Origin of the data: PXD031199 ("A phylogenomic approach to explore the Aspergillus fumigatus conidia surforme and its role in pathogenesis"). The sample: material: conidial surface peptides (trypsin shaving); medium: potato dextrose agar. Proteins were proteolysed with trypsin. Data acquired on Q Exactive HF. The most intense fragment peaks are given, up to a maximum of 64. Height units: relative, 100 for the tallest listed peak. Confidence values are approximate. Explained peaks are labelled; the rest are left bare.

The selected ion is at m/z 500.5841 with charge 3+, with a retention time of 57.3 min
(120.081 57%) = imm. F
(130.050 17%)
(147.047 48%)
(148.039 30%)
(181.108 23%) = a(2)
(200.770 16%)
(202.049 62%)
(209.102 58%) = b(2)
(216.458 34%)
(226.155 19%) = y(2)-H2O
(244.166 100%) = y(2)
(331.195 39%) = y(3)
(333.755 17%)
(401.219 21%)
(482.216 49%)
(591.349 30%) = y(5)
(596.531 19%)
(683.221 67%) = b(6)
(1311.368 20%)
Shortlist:
1. AHEDDDLLFLSPK - 90%
Formula: C67H102N16O23
Precursor error: +0.1 ppm
Matched intensity: 54%
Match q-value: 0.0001
Measured neutral mass: 1498.730 Da